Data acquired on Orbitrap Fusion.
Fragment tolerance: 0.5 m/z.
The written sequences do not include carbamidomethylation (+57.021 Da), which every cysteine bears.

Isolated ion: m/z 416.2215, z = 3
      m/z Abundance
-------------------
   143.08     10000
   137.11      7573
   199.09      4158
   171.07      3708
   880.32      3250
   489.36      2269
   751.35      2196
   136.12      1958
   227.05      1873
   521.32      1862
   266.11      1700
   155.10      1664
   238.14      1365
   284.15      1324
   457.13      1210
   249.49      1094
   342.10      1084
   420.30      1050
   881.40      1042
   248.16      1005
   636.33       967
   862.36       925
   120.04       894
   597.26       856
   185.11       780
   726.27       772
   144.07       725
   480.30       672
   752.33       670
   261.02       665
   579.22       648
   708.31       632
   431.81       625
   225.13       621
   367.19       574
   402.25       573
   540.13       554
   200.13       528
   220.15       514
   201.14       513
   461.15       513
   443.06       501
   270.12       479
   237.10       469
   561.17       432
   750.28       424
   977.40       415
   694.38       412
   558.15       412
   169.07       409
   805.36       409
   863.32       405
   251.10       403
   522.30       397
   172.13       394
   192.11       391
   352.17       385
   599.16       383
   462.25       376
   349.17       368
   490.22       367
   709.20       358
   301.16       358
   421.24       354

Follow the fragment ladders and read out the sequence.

Since the precursor at m/z 416.2215 has charge 3+, its neutral mass is 1245.643 Da.

Series: y; read from: C-terminus; start: water plus a proton (19.018):
y ion 155.10: +136.08 = a gap that this step does not resolve
y ion 284.15: +129.05 = E
y ion 420.30: +136.15 = a gap that this step does not resolve
y ion 521.32: +101.02 = T
y ion 636.33: +115.01 = D
y ion 751.35: +115.02 = D
y ion 880.32: +128.97 = E
y ion 977.40: +97.08 = P
From the last y ion to the intact peptide (MH+): 269.25 = a mass that would fit L/I + R

For the b series, read from the N-terminus and start from a proton (1.007):
b2 171.07: +170.06 = a mass that would fit A + V, or G + L/I
b3 270.12: +99.05 = V
b4 367.19: +97.07 = P
b ion 726.27: +359.08 = a gap that this step does not resolve

Together the steps give [170.06]VPEDDT[136.15]E[136.08], with each open stretch written as its mass.

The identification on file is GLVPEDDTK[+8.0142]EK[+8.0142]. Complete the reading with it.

- GL: calculated 170.106, observed 170.06
- K[+8.0142]: calculated 136.109, observed 136.15
- K[+8.0142]: calculated 136.109, observed 136.08
Calculated mass 1245.642 Da; observed 1245.643 Da.

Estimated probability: 0.99
Peak identities: [(137.11, "y(1)-18"), (143.08, "a(2)"), (155.10, "y(1)"), (171.07, "b(2)"), (266.11, "y(2)-18"), (270.12, "b(3)"), (284.15, "y(2)"), (349.17, "b(4)-18"), (367.19, "b(4)"), (402.25, "y(3)-18"), (420.30, "y(3)"), (421.24, "y(3) M+1"), (489.36, "y(8)^2"), (521.32, "y(4)"), (522.30, "y(4) M+1"), (636.33, "y(5)"), (708.31, "b(7)-18"), (709.20, "b(7)-18 M+1"), (726.27, "b(7)"), (751.35, "y(6)"), (752.33, "y(6) M+1"), (862.36, "y(7)-18"), (863.32, "y(7)-18 M+1"), (880.32, "y(7)"), (881.40, "y(7) M+1"), (977.40, "y(8)")]